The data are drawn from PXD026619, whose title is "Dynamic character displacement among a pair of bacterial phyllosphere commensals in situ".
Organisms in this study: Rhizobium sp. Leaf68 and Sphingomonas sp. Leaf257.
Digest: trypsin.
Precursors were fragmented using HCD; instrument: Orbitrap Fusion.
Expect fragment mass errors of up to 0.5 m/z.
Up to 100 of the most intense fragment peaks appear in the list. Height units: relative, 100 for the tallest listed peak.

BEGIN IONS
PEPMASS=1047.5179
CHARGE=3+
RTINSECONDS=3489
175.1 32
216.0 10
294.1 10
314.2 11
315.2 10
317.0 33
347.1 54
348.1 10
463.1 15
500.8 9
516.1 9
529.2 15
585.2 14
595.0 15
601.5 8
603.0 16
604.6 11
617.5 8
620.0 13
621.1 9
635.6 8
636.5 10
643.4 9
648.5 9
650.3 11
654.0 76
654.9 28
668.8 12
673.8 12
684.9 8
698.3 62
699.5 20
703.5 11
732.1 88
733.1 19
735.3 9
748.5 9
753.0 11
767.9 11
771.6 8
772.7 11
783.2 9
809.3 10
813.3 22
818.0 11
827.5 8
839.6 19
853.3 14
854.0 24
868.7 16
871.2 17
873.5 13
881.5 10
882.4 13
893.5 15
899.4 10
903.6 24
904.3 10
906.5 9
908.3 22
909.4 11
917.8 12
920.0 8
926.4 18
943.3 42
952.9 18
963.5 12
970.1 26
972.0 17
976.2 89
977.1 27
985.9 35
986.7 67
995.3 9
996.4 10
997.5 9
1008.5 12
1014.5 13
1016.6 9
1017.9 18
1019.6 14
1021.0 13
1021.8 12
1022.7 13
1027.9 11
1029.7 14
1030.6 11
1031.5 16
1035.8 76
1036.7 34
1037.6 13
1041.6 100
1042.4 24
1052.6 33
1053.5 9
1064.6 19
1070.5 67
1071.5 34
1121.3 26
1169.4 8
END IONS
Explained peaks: {"y1": 175.1, "y3": 347.1, "y6": 698.3, "y7": 813.3, "y10": 1070.5, "y11": 1169.4, "y12^2": 654.0, "y14^2": 732.1, "y21^2": 1052.6, "y22^2": 1121.3, "y28^3": 976.2, "b3": 314.2, "b5": 529.2, "b16^2": 839.6, "b19^2": 985.9, "b20^2": 1035.8, "y9-NH3": 996.4, "b8-H2O": 881.5, "parent-H2O^3": 1041.6, "y6 13C": 699.5, "y10 13C": 1071.5}
Best candidate: VDVSQIKEHAEVVGADGVHVGTVDHVDGDR via the M+1 peak
Probability correct: 85%
Could also be: another sequence or form (prob. 15%)
Formula: C132H211N41O48
Calculated mass: 3138.5330 Da
Intensity explained: 44%
Backbone bonds with an ion: 13 of 29